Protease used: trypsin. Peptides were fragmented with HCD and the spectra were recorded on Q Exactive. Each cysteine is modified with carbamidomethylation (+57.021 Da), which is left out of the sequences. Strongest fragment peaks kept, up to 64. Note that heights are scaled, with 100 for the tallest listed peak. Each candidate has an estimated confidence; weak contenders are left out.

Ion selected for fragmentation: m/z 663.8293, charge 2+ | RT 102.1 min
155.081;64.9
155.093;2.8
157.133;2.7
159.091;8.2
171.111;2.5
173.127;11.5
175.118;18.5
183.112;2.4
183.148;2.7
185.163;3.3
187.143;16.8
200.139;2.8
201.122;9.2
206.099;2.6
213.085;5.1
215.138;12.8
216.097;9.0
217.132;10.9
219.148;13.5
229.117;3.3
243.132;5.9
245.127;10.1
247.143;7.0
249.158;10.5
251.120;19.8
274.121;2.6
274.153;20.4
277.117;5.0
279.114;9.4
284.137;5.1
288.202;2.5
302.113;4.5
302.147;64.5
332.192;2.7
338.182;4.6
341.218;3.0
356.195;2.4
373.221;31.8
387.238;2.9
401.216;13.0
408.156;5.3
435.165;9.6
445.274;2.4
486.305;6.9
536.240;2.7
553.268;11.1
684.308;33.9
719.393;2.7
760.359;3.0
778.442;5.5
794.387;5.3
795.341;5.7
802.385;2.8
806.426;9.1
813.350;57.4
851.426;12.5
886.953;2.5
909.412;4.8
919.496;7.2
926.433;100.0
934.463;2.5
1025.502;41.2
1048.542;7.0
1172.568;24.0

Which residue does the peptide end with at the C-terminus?
R, that is, arginine.

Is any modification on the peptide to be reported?
No, none to report.

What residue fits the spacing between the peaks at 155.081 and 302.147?
Delta = 147.066; match: phenylalanine (F) (residue mass 147.068).

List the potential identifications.
1. GPFVLEMNTYR (confidence 99%)

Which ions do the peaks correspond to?
y1+ at 175.118, y2+ at 338.182, y4+ at 553.268, y5+ at 684.308, y6+ at 813.350, y7+ at 926.433, y8+ at 1025.502, y9+ at 1172.568, b2+ at 155.081, b3+ at 302.147, b4+ at 401.216, y4-NH3+ at 536.240, y6-H2O+ at 795.341, y7-NH3+ at 909.412, b3-H2O+ at 284.137, a3+ at 274.153, a4+ at 373.221, int LE-CO at 215.138, int NT at 216.097, int PF-CO at 217.132, int FV-CO at 219.148, int LE at 243.132, int PF at 245.127, int FV at 247.143